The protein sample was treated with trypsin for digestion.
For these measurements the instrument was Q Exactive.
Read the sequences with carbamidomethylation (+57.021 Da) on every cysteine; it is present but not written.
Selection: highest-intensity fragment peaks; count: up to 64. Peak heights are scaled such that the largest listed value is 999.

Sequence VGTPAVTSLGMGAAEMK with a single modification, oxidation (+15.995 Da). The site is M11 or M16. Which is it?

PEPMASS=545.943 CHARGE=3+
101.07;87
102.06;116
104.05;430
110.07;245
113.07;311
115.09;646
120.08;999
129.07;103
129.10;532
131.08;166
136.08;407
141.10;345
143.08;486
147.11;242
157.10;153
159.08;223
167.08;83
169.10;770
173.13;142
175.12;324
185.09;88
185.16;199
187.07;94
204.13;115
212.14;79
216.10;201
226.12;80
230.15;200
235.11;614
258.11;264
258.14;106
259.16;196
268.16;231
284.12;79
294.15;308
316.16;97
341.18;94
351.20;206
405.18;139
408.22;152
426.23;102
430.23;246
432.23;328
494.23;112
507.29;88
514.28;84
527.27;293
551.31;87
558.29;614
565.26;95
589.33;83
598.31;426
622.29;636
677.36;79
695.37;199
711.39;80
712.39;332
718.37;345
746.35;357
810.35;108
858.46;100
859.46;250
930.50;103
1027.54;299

Evidence: y2 at 294.15, y4 at 494.23 and y6 at 622.29. Fits M16. Does not fit M11. Modified at M16: VGTPAVTSLGMGAAEM[Oxidation]K.

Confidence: confident, 99%
Ion assignments:
147.11 → y1
294.15 → y2
494.23 → y4
565.26 → y5
622.29 → y6
810.35 → y8
157.10 → b2
258.14 → b3
426.23 → b5
405.18 → y3-H2O
430.23 → y4-CH4SO
558.29 → y6-CH4SO
746.35 → y8-CH4SO
408.22 → b5-H2O
507.29 → b6-H2O
695.37 → b8-H2O
129.10 → a2
230.15 → a3
268.16 → PAV internal
102.06 → imm E
104.05 → imm M